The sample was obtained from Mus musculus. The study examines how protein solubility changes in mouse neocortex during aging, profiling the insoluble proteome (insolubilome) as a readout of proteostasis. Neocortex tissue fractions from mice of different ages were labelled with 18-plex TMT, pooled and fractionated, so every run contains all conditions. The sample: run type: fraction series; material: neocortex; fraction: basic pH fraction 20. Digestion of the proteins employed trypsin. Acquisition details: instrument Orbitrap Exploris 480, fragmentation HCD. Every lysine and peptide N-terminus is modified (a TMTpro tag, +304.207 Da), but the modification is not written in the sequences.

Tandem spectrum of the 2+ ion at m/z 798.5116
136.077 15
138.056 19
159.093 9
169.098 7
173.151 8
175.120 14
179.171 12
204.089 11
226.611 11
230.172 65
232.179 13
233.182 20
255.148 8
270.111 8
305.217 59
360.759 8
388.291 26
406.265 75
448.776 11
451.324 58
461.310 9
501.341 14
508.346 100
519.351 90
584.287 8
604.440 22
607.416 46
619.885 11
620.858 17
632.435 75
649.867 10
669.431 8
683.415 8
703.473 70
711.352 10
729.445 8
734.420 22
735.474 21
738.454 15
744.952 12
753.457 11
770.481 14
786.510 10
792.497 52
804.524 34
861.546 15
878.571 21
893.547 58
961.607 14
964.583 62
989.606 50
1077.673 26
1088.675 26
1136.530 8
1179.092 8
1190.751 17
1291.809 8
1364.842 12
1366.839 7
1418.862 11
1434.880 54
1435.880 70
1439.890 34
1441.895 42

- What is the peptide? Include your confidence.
  TLIATGQVGK (confidence 99%)

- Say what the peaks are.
  whole tag at 305.22, b1 at 406.27, y1 at 451.32, b2-H2O at 501.34, y2 at 508.35, b2 at 519.35, a3 at 604.44, y3 at 607.42, b3 at 632.44, b4 at 703.47, y4 at 735.47, b5-H2O at 786.51, y5 at 792.50, b5 at 804.52, b6 at 861.55, y6 at 893.55, a7 at 961.61, y7 at 964.58, b7 at 989.61, y8 at 1077.67, b8 at 1088.68, y9 at 1190.75

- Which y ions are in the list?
  y1, y2, y3, y4, y5, y6, y7, y8 and y9.

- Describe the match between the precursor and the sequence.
  Calculated m/z: 798.5024; error: +11.5 ppm.

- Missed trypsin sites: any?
  None.